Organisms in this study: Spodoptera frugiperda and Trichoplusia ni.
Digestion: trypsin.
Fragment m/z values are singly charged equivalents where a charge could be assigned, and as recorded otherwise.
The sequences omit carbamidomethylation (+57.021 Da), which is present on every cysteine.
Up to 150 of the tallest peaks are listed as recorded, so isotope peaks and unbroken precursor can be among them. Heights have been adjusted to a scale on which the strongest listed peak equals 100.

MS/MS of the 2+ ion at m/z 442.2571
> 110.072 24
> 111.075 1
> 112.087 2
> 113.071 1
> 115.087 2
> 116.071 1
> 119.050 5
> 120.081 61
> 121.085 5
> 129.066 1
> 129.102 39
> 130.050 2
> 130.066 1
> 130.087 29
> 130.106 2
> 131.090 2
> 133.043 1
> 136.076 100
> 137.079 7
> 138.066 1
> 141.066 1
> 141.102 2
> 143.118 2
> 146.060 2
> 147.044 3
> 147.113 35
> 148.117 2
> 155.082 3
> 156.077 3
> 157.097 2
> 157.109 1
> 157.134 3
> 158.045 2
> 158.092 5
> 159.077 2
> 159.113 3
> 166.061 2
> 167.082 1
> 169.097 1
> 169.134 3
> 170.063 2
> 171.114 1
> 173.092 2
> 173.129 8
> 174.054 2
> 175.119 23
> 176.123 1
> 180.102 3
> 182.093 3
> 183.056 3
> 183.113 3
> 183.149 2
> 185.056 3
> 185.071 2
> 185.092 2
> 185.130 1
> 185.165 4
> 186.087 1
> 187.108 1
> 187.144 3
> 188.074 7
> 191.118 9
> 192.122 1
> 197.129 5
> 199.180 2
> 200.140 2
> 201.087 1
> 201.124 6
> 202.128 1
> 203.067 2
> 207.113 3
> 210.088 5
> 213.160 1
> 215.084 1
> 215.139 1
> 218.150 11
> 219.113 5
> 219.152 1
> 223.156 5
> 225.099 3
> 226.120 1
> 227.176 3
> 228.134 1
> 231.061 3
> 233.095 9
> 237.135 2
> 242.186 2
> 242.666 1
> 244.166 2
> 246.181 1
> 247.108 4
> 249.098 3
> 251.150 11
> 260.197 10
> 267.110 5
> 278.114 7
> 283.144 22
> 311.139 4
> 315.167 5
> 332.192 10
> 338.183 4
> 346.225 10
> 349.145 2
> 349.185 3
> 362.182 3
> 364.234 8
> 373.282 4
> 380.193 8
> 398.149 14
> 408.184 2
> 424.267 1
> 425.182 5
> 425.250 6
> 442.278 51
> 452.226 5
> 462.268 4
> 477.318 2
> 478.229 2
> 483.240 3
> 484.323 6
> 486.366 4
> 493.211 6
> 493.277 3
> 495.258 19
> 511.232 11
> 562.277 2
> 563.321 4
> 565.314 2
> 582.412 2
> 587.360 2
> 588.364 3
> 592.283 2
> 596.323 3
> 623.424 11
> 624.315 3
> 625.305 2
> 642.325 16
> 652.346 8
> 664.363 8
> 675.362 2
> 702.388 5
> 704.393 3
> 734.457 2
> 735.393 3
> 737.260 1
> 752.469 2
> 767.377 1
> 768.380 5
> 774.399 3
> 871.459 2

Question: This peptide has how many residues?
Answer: Its length is 7 residues.

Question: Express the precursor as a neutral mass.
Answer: 882.500 Da, which is the difference m/z − 1.00728 multiplied by 2.

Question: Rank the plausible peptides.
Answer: MEHLILK
Certainty: very high
Not ruled out: none close

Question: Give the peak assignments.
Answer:
m/z 110.072: imm H
m/z 111.075: imm H iso1
m/z 129.102: y1-H2O
m/z 130.087: y1-NH3
m/z 131.090: y1-NH3 iso1
m/z 147.113: y1
m/z 148.117: y1 iso1
m/z 233.095: a2
m/z 242.186: y2-H2O
m/z 260.197: y2
m/z 362.182: int EHL-H2O
m/z 364.234: int HLI
m/z 373.282: y3
m/z 380.193: int EHL
m/z 398.149: b3
m/z 477.318: int HLIL
m/z 483.240: a4
m/z 486.366: y4
m/z 493.277: int EHLI
m/z 511.232: b4
m/z 596.323: a5
m/z 623.424: y5
m/z 624.315: b5
m/z 734.457: y6-H2O
m/z 752.469: y6

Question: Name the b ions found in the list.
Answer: b3, b4 and b5.

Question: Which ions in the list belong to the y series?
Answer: y1, y2, y3, y4, y5 and y6.

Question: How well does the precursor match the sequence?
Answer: -0.1 ppm, based on a calculated m/z of 442.2571.